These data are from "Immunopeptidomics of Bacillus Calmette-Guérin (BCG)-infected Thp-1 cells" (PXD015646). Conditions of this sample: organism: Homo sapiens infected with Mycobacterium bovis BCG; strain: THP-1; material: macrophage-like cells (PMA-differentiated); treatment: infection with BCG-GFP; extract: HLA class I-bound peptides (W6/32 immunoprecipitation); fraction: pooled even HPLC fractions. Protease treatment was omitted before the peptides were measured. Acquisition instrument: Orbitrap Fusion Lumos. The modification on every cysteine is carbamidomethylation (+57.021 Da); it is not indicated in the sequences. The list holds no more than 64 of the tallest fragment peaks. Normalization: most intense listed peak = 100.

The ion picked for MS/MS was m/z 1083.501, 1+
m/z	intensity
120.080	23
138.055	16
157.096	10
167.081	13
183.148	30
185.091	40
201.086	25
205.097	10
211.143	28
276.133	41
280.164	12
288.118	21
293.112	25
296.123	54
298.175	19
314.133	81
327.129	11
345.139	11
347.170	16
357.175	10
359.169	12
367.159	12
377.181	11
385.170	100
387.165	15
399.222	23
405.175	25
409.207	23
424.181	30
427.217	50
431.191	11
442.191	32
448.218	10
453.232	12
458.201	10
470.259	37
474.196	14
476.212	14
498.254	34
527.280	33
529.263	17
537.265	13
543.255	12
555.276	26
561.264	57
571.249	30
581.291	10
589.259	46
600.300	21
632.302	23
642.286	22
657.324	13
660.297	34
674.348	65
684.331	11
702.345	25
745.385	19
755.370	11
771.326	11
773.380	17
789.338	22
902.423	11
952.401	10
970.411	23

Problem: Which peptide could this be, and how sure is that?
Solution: LPSEAGFAEY - 99%

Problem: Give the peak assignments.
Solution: 120.08: imm(F), 183.15: a2+, 211.14: b2+, 276.13: int(AGF), 288.12: int(SEA), 293.11: y2-H2O+, 296.12: int(PSE-H2O), 298.18: b3+, 314.13: int(PSE), 345.14: int(SEAG), 347.17: int(AGFA), 385.17: int(PSEA), 399.22: a4+, 405.18: int(EAGF), 427.22: b4+, 442.19: int(PSEAG), 470.26: a5+, 498.25: b5+, 527.28: a6+, 537.27: b6-H2O+, 555.28: b6+, 589.26: int(PSEAGF), 674.35: a7+, 684.33: b7-H2O+, 702.35: b7+, 745.39: a8+, 755.37: b8-H2O+, 773.38: b8+, 902.42: b9+, 952.40: y9-H2O+, 970.41: y9+

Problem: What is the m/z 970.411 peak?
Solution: Ion: y9+. m/z: 970.411. Corresponds to the last 9 residues (PSEAGFAEY), charge 1+.

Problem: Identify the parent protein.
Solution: Thiosulfate sulfurtransferase (TST, Q16762, Homo sapiens), residues 75 to 84.